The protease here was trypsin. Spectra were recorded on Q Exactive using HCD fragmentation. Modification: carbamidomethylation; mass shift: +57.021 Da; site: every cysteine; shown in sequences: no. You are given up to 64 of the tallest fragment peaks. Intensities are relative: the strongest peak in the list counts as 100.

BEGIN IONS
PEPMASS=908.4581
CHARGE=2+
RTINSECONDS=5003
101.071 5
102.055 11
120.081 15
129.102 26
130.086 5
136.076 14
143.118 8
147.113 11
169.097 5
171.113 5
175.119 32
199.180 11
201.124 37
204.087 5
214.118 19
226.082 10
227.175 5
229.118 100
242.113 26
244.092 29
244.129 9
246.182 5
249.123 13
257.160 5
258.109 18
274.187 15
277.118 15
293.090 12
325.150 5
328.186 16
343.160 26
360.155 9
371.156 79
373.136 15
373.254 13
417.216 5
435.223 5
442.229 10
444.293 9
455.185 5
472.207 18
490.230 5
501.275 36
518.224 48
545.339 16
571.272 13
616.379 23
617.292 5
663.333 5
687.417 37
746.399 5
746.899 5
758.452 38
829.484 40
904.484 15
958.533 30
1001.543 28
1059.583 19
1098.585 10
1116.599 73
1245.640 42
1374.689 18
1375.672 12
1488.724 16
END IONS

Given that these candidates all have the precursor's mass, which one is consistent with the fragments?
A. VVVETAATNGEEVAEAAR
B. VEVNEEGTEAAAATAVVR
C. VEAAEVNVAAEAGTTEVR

The answer is B.

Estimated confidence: 99%
Marked peaks:
175.119  y1
274.187  y2
373.254  y3
444.293  y4
545.339  y5
616.379  y6
687.417  y7
758.452  y8
829.484  y9
958.533  y10
1059.583  y11
1116.599  y12
1245.640  y13
1374.689  y14
1488.724  y15
229.118  b2
328.186  b3
442.229  b4
571.272  b5
257.160  y2-NH3
1098.585  y12-H2O
201.124  a2
143.118  AV-CO internal
171.113  AV internal
214.118  VN internal
226.082  NE-H2O internal
244.092  NE internal
244.129  AAT internal
325.150  EVN-H2O internal
343.160  EVN internal
373.136  NEE internal
472.207  EVNE internal
102.055  imm(E)